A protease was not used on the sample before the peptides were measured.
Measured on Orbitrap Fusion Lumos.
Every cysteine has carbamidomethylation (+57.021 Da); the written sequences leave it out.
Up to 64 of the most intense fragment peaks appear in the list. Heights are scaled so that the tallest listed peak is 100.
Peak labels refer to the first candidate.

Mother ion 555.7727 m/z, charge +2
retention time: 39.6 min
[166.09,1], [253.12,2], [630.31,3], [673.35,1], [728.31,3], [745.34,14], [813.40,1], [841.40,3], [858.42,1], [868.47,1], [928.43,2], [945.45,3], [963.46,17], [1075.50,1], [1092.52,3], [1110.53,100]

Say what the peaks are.
166.09 y1
253.12 y2
630.31 b5
728.31 b6-NH3
745.34 b6
841.40 b7-NH3
858.42 b7
928.43 b8-NH3
945.45 b8
1110.53 precursor

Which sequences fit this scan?
MARRDDLSF, probability 98%